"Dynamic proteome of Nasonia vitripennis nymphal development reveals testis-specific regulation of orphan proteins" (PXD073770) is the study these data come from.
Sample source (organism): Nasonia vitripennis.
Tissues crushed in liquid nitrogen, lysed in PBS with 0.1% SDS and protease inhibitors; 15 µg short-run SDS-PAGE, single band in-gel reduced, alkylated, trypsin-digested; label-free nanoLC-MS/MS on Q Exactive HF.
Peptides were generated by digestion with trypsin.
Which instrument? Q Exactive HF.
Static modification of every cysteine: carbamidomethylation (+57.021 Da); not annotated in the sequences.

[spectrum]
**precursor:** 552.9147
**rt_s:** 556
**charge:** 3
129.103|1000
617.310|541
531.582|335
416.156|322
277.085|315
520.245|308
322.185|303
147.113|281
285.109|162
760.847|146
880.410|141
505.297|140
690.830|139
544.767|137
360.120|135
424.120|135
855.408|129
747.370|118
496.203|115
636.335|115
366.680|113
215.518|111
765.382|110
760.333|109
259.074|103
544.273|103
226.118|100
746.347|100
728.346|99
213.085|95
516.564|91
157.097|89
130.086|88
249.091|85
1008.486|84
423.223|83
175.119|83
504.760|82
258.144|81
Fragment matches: 129.103 y1-H2O+; 130.086 y1-NH3+; 147.113 y1+; 213.085 b2-CH4SO+; 249.091 a2+; 258.144 y2-H2O+; 259.074 b2-H2O+; 277.085 b2+; 360.120 b3-CH4SO+; 424.120 b3+; 504.760 y8++; 505.297 y4+; 531.582 p-CH4SO+++; 617.310 y10++; 636.335 y5+; 690.830 y11++; 746.347 y12-H2O++; 747.370 y6-H2O+; 765.382 y6+; 880.410 y7+
What it could be: {"M(ox)EM(ox)PQKDEMTKEK": "99%"}
Chemical formula: C66H113N17O26S3
Precursor mass error: +1.1 ppm
Explained intensity: 61%
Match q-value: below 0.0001
Protein: Uncharacterized protein (A0A7M7IMA8)
Residues: 441-453
Precursor neutral mass: 1655.722 Da
Stretches of unproven order: M1-E2, P4-Q5, T10-E12